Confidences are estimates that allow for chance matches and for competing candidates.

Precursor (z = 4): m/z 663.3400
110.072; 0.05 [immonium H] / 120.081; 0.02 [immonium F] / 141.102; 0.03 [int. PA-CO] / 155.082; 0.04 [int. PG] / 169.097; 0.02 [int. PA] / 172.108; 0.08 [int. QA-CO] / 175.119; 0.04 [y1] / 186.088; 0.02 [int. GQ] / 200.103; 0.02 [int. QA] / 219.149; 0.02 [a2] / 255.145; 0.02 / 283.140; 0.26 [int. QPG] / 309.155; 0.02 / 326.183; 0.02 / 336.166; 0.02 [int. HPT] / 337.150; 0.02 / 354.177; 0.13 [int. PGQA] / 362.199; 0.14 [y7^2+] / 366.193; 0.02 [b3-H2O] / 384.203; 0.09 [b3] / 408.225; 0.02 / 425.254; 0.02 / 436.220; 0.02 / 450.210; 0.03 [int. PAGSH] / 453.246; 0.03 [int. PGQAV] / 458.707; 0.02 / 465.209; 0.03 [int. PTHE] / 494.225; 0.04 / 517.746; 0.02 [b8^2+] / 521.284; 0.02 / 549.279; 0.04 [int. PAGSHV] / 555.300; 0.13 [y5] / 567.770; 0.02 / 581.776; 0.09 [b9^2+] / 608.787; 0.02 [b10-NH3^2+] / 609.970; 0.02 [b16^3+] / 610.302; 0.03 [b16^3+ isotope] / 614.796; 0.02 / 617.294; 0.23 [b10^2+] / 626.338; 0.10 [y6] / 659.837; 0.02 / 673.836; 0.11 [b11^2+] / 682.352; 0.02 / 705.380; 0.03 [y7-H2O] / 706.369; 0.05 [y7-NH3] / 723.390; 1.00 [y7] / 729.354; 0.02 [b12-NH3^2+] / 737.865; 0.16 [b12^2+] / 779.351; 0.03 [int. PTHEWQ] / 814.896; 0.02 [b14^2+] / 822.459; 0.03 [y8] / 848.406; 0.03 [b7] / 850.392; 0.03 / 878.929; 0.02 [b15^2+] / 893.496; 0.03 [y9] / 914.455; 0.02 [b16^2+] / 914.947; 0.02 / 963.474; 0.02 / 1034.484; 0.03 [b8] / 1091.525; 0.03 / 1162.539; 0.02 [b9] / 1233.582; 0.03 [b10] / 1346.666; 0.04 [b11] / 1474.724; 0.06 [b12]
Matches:
* VFHPTHEWQALQPGQAVPAGSHVR selected as M+1 | 0.90
Calculated monoisotopic mass: 2648.3360 Da
Backbone bonds with an ion: 14 of 23
Protein match: Nucleotide exchange factor SIL1 (SIL1, Q9H173)
Position in protein: 69-92
Species: Homo sapiens
Neutral mass: 2649.331 Da (M+1 peak)
Residues whose order the peaks leave open: V1-H3, P4-E7, P13-G14, G20-V23

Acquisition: Sample organism: Homo sapiens. Fragmentation type: HCD.